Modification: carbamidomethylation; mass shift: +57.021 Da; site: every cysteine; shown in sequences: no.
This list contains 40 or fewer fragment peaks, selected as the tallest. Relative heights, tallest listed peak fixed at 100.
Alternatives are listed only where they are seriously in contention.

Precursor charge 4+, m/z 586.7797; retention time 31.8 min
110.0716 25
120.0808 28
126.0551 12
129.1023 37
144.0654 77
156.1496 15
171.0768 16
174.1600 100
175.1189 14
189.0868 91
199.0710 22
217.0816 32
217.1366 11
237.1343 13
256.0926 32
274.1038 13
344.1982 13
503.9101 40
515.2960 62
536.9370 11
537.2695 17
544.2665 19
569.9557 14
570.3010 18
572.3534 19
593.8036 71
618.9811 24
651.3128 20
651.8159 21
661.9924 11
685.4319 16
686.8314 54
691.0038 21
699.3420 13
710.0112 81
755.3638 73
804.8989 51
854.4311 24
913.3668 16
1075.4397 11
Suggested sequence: DTGSEFVVHADVPGMDRENLR [very strong]
PTMs: none; Chemical formula: C98H154N30O35S; Mass error: -0.7 ppm; Share of listed intensity explained: 66%; Bonds covered: 13 of 20; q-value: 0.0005; Organism: Toxoplasma gondii; Precursor neutral mass: 2343.090 Da; Residues whose order the peaks leave open: D1-T2, P13-D16, R17-L20
Peak labels: a2 (189.0868), y19^3+ (710.0112), y13^2+ (755.3638), y10^2+ (593.8036), y12^2+ (686.8314), y14^2+ (804.8989), y13^3+ (503.9101), b3-H2O (256.0926), b2 (217.0816), imm(F) (120.0808), imm(H) (110.0716), y16^3+ (618.9811), y15^2+ (854.4311), b2-H2O (199.0710), y11^2+ isotope (651.8159), y18^3+ (691.0038), y11^2+ (651.3128), y9^2+ (544.2665), y14^3+ isotope (537.2695), y1 (175.1189), y15^3+ (569.9557), y5^2+ (344.1982), internal VH (237.1343), b3 (274.1038), y14^3+ (536.9370), y17^3+ (661.9924)

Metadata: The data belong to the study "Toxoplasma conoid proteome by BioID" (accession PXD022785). The origin of the sample is Toxoplasma gondii RH. Conditions of this sample: strain: RH Δku80 TATi; material: tachyzoites; treatment: biotin; dose: 150 µM; time: 24 h; medium: ED1 medium in human foreskin fibroblasts; extract: streptavidin pulldown. Enzyme: trypsin. Spectra from Q Exactive.